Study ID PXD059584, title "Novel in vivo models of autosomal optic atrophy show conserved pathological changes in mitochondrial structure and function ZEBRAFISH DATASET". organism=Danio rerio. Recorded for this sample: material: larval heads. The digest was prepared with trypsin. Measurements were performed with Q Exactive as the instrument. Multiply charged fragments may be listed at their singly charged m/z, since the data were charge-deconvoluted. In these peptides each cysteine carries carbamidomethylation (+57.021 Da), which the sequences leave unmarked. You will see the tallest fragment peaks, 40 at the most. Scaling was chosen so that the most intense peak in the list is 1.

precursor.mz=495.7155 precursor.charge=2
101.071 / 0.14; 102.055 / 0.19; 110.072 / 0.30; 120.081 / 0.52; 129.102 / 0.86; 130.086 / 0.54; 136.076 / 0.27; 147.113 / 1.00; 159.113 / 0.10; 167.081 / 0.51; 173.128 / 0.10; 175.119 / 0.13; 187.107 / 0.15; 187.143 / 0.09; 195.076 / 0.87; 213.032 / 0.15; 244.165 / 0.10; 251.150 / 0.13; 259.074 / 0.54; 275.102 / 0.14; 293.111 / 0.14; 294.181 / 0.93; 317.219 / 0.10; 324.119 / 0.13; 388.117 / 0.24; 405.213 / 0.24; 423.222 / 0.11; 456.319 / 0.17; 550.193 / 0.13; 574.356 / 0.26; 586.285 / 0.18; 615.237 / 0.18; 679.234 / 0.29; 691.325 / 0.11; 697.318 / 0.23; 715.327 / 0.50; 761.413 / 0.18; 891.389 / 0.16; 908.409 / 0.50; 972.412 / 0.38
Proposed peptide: QM(ox)EYEFK (confident)
Calculated mass: 989.4164 Da | Matched intensity: 60% | Cleavages seen: 5 of 6 | Protein match: Lamin-B1 isoform X1 (lmnb1, A0AC58GIK1) | Protein positions: 236-242 | Neutral mass: 989.416 Da | Order taken from the database: Q1-M2
Identified fragments: 101.071: a_1, 102.055: imm. E, 120.081: imm. F, 129.102: y_1-H2O, 130.086: y_1-NH3, 136.076: imm. Y, 147.113: y_1, 259.074: b_2-NH3, 275.102: EY-H2O internal, 293.111: EY internal, 294.181: y_2, 388.117: b_3-NH3, 405.213: y_3-H2O, 423.222: y_3, 550.193: b_4-H2O, 586.285: y_4, 679.234: b_5-H2O, 697.318: y_5-H2O, 715.327: y_5